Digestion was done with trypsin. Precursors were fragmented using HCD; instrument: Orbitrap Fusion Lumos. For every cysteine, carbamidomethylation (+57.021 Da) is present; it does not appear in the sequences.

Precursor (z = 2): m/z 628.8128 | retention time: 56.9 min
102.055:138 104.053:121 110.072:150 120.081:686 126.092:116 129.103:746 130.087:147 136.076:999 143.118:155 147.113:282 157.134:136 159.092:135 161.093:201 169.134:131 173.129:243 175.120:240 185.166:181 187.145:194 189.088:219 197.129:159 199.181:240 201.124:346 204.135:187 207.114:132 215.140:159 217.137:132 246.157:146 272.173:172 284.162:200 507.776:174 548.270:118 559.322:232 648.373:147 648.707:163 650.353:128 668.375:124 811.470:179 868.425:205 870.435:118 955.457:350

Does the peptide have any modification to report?
No.

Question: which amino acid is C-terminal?
Lysine [K].

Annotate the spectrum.
147.113 [y1]; 204.135 [y2]; 650.353 [y6]; 868.425 [y8]; 955.457 [y9]; 189.088 [b2]; 129.103 [y1-H2O]; 130.087 [y1-NH3]; 284.162 [b3-H2O]; 161.093 [a2]; 102.055 [Imm-E]; 104.053 [Imm-M]; 120.081 [Imm-F]

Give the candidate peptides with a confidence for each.
TSLSSMFEAVGK - 0.99

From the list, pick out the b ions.
b2.

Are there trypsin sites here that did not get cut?
Zero.

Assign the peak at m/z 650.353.
The identity of the m/z 650.353 peak is y6: the last 6 residues (FEAVGK), charge 1+.

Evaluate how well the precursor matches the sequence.
The error is -0.6 ppm relative to the theoretical m/z of 628.8132.